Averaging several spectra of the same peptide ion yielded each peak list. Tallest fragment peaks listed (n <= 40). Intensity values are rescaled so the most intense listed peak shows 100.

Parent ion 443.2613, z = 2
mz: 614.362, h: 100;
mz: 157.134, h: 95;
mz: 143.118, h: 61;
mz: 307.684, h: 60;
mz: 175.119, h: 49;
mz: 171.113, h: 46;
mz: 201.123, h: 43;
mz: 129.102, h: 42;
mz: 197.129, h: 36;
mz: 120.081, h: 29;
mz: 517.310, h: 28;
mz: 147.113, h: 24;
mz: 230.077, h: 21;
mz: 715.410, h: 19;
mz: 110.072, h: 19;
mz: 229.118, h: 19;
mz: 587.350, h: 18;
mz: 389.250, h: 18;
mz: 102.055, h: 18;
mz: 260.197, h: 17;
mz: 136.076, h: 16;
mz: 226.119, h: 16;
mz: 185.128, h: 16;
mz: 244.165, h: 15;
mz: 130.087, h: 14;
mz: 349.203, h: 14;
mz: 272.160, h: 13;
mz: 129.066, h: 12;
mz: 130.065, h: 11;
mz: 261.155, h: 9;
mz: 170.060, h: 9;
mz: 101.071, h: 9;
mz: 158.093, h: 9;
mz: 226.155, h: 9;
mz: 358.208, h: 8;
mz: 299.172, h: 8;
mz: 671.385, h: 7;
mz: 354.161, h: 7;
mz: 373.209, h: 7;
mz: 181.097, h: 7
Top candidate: GLTPQTLR - 99%
Modifications: none
Chemical formula: C38H68N12O12
Matched intensity: 48%
Ion assignments: [(175.12, "y1"), (389.25, "y3"), (517.31, "y4"), (614.36, "y5"), (307.68, "y5++"), (715.41, "y6"), (358.21, "y6++"), (171.11, "b2"), (272.16, "b3"), (158.09, "y1-NH3"), (299.17, "y5-NH3++"), (349.20, "y6-H2O++"), (143.12, "a2"), (244.17, "a3"), (226.12, "int. PQ"), (101.07, "immonium Q")]

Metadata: The sample is from Escherichia coli. The technique used to fragment the peptides was HCD.